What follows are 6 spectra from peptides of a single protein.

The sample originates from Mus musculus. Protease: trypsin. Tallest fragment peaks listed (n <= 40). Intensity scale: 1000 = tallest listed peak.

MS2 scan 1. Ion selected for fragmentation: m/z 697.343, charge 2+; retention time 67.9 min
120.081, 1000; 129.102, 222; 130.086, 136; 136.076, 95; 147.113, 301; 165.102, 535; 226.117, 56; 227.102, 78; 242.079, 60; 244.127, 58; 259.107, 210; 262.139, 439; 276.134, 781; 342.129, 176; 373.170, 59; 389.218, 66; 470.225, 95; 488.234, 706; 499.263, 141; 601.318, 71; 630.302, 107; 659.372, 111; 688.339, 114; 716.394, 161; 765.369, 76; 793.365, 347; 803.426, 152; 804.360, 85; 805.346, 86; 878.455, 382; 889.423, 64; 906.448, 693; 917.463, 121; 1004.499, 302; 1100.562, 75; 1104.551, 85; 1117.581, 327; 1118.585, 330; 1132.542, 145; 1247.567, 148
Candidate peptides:
- QRVDMYLPEDK (prob. 99%)
Peak annotations: 129.102: y1-H2O, 130.086: y1-NH3, 136.076: imm Y, 147.113: y1, 227.102: int. PE, 244.127: y2-H2O, 262.139: y2, 342.129: int. PED, 373.170: y3-H2O, 470.225: y4-H2O, 488.234: y4, 499.263: b4, 601.318: y5, 630.302: b5, 688.339: parent-H2O++, 765.369: a6, 793.365: b6, 878.455: a7, 889.423: b7-NH3, 906.448: b7, 1104.551: a9, 1132.542: b9, 1247.567: b10
Likely co-fragmented peptide: FQLSNSGPNSTLK (2+, m/z 696.86): 276.134: b2, 389.218: b3, 659.372: y6, 716.394: y7, 803.426: y8, 917.463: y9, 1004.499: y10, 1117.581: y11

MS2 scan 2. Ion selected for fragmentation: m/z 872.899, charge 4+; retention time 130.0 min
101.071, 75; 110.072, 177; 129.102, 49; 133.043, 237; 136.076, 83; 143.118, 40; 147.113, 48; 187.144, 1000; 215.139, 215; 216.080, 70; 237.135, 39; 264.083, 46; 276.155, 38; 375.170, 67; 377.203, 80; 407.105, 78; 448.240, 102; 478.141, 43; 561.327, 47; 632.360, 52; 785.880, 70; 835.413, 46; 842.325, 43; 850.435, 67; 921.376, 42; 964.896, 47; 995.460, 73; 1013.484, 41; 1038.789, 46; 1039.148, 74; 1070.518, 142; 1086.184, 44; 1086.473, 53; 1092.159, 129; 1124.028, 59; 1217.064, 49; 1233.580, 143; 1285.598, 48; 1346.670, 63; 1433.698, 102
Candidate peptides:
- TLC(cam)MDAVQHWGNQYDVHSLYGYSMAIATEK (prob. 99%)
Peak annotations: 101.071: imm Q, 110.072: imm H, 129.102: y1-H2O, 133.043: imm C(cam), 136.076: imm Y, 147.113: y1, 187.144: a2, 215.139: b2, 237.135: int. VH, 276.155: y2, 375.170: b3, 377.203: y3, 407.105: int. C(cam)MD, 448.240: y4, 478.141: int. C(cam)MDA, 561.327: y5, 632.360: y6, 785.880: y14++, 835.413: y15++, 850.435: y8, 1070.518: y10, 1092.159: y28+++, 1124.028: y20++, 1217.064: y21++, 1233.580: y11, 1285.598: y22++, 1346.670: y12, 1433.698: y13

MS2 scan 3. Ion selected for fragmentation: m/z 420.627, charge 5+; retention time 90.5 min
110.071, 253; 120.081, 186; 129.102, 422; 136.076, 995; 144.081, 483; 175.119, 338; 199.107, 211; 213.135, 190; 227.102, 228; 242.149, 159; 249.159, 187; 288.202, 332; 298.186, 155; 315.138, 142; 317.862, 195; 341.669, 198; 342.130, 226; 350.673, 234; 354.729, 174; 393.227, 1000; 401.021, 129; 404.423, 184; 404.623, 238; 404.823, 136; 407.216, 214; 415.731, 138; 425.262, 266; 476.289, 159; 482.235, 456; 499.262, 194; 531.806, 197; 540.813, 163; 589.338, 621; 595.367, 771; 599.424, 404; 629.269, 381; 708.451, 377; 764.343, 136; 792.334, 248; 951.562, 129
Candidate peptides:
- QRVDM(ox)YLPEDKIGLHLR (prob. 99%)
Peak annotations: 110.071: imm H, 136.076: imm Y, 175.119: y1, 199.107: int. PE-CO, 213.135: y3++, 227.102: int. PE, 288.202: y2, 298.186: y5++, 315.138: b5-NH3++, 317.862: y8+++, 342.130: int. PED, 354.729: y6++, 393.227: y10+++, 425.262: y3, 476.289: y8++, 482.235: b4-NH3, 499.262: b4, 531.806: y9-H2O++, 540.813: y9++, 589.338: y10++, 595.367: y5, 629.269: b5-NH3, 708.451: y6, 792.334: b6-NH3

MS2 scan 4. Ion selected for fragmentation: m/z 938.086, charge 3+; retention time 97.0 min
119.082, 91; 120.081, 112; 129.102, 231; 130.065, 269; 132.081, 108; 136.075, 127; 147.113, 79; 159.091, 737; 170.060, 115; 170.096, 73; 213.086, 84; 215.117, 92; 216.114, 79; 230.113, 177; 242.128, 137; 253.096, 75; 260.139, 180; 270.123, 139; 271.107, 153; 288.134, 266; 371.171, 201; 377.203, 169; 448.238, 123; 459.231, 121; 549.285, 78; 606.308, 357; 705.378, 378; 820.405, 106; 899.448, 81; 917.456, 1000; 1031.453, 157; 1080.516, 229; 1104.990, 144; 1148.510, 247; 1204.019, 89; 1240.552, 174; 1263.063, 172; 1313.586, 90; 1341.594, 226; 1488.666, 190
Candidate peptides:
- WTTQSFSDNEKFTC(cam)YPDVGTATEK (prob. 99%)
Peak annotations: 120.081: imm F, 129.102: y1-H2O, 136.075: imm Y, 147.113: y1, 159.091: imm W, 213.086: int. PD, 216.114: y4-NH3++, 230.113: int. TQ, 260.139: a2, 270.123: b2-H2O, 288.134: b2, 371.171: b3-H2O, 377.203: y3, 448.238: y4, 459.231: y9++, 549.285: y5, 606.308: y6, 705.378: y7, 820.405: y8, 899.448: y9-H2O, 917.456: y9, 1031.453: y18++, 1080.516: y10, 1104.990: y19++, 1148.510: y20++, 1204.019: y21-NH3++, 1240.552: y11, 1263.063: y22++, 1313.586: y23++, 1341.594: y12, 1488.666: y13

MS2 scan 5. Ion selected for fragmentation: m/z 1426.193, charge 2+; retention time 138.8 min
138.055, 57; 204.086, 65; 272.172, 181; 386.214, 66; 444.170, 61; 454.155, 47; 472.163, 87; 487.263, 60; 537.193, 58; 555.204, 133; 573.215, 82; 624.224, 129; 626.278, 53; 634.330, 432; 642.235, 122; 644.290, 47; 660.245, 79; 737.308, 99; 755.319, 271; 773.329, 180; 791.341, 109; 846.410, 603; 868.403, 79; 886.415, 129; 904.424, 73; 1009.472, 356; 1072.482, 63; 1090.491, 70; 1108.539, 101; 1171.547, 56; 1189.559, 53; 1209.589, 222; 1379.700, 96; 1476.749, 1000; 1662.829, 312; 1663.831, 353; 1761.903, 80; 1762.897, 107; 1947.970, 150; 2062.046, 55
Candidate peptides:
- ESDGTTSLIGEVWPGLTVYPDFTNPR (prob. 99%)
Peak annotations: 272.172: y2, 386.214: y3, 472.163: b5-H2O, 487.263: y4, 573.215: b6-H2O, 634.330: y5, 660.245: b7-H2O, 773.329: b8-H2O, 791.341: b8, 846.410: y7, 886.415: b9-H2O, 904.424: b9, 1009.472: y8, 1072.482: b11-H2O, 1090.491: b11, 1108.539: y9, 1171.547: b12-H2O, 1189.559: b12, 1209.589: y10, 1379.700: y12, 1476.749: y13, 1662.829: y14, 1663.831: y14 isotope, 1761.903: y15, 1762.897: y15 isotope, 1947.970: y17

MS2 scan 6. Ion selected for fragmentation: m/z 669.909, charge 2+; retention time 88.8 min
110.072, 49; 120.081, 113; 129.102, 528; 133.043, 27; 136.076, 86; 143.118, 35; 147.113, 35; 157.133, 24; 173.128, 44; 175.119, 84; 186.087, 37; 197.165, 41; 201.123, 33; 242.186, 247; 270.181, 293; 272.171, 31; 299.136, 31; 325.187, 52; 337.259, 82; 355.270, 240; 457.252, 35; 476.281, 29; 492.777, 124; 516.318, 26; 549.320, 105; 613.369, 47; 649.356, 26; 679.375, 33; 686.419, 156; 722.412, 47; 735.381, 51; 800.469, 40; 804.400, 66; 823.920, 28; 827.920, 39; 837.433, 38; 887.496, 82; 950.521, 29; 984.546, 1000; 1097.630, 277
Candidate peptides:
- IKLPSNPISTLR (prob. 99%)
Peak annotations: 173.128: int. IS-CO, 175.119: y1, 201.123: int. IS, 242.186: b2, 299.136: int. PSN, 325.187: int. NPI, 337.259: b3-H2O, 355.270: b3, 476.281: y4, 492.777: y9++, 549.320: y10++, 613.369: y11++, 686.419: y6, 800.469: y7, 887.496: y8, 984.546: y9, 1097.630: y10

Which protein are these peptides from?
Sucrase-isomaltase, intestinal (Sis, F8VQM5).